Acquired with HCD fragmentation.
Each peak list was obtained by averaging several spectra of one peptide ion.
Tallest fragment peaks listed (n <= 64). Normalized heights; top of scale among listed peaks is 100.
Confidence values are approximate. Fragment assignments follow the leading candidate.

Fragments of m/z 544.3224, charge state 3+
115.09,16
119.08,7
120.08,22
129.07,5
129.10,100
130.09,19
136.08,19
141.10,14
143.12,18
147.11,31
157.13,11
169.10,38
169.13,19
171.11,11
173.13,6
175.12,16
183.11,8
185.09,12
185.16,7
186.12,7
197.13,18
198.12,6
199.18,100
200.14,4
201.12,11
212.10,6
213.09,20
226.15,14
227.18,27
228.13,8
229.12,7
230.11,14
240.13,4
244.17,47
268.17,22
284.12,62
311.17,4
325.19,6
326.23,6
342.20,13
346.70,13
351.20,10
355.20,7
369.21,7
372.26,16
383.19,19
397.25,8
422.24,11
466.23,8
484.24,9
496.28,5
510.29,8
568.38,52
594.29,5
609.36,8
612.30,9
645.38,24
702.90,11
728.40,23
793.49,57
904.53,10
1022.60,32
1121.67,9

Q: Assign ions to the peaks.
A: y1-H2O+ = 129.10 | y1-NH3+ = 130.09 | internal PA-CO = 141.10 | internal AV-CO = 143.12 | y1+ = 147.11 | internal PA = 169.10 | internal PV-CO = 169.13 | internal AV = 171.11 | internal VT-CO = 173.13 | internal VT-H2O = 183.11 | internal DP-CO = 185.09 | internal PV = 197.13 | a2+ = 199.18 | internal VT = 201.12 | internal TQ-H2O = 212.10 | internal DP = 213.09 | y2-H2O+ = 226.15 | b2+ = 227.18 | internal ID = 229.12 | internal TQ = 230.11 | y2+ = 244.17 | internal PAV = 268.17 | internal DPA = 284.12 | internal QPV = 325.19 | b3+ = 342.20 | internal PAVT = 369.21 | y3+ = 372.26 | internal DPAV = 383.19 | y7++ = 397.25 | internal PQPV = 422.24 | b5+ = 510.29 | y5+ = 568.38 | b6+ = 609.36 | y12++ = 645.38 | y13++ = 702.90 | y7+ = 793.49 | y8-NH3+ = 904.53 | y9+ = 1022.60 | y10+ = 1121.67

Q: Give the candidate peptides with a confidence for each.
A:
1. IIDPAVTQPQPVKPK - secure, 99%

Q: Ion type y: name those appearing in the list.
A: y1, y2, y3, y5, y7, y9, y10, y12 and y13.